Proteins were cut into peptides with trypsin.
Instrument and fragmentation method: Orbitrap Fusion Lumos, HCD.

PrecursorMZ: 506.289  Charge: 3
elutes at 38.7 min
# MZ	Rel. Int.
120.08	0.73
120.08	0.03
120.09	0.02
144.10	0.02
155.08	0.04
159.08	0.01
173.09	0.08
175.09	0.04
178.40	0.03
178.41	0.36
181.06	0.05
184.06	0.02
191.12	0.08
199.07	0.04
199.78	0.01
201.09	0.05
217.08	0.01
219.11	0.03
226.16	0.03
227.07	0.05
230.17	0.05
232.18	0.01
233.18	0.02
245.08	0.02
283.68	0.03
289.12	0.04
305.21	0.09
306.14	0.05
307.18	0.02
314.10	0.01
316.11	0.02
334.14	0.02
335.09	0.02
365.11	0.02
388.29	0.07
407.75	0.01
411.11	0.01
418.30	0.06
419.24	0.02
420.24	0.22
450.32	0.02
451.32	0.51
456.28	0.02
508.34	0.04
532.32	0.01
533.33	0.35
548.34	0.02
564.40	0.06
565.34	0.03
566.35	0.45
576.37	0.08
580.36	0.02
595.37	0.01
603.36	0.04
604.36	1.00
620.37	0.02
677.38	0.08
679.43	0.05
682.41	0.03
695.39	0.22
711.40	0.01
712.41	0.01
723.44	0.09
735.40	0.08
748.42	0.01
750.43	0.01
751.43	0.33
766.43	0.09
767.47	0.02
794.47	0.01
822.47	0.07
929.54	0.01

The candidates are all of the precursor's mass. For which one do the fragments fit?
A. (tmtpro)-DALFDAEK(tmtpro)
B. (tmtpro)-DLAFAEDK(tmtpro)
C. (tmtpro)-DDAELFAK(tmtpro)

Select B ((tmtpro)-DLAFAEDK(tmtpro)).

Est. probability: 99%
Ions assigned: 120.08 [imm F], 173.09 [int(AE-CO)], 191.12 [int(AF-CO)], 201.09 [int(AE)], 217.08 [int(ED-CO)], 219.11 [int(AF)], 226.16 [y_1++], 227.07 [int(ED-H2O)], 245.08 [int(ED)], 283.68 [y_2++], 305.21 [tag ion], 316.11 [int(AED)], 420.24 [b_1], 451.32 [y_1], 533.33 [b_2], 548.34 [y_2-H2O], 566.35 [y_2], 576.37 [a_3], 604.36 [b_3], 677.38 [y_3-H2O], 695.39 [y_3], 723.44 [a_4], 748.42 [y_4-H2O], 751.43 [b_4], 766.43 [y_4], 794.47 [a_5], 822.47 [b_5]